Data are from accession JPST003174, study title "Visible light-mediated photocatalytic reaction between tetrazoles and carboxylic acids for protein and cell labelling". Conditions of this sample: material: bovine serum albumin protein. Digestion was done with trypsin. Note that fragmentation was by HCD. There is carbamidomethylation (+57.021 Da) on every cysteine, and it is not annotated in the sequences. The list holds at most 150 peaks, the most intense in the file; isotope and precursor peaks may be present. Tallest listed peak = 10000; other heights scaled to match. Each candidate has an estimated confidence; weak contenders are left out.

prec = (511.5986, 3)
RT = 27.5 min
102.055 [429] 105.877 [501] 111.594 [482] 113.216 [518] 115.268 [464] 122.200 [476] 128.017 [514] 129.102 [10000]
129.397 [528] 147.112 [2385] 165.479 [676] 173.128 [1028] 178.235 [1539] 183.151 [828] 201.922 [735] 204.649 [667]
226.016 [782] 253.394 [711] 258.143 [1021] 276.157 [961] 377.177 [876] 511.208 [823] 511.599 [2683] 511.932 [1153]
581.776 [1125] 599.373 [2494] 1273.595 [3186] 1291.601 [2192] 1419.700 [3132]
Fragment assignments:
147.112 → y1
276.157 → y2
599.373 → y5
581.776 → y9^2
1291.601 → y10
1419.700 → y11
129.102 → y1-H2O
258.143 → y2-H2O
1273.595 → y10-H2O
511.599 → prec^3
102.055 → imm(E)
511.932 → prec^3 iso1
Plausible peptides:
1. LKECCDKPILEK	50%
2. LKECCDKPLLEK	50%
The sequence fits with Ile and with Leu.
Measured neutral mass: 1531.774 Da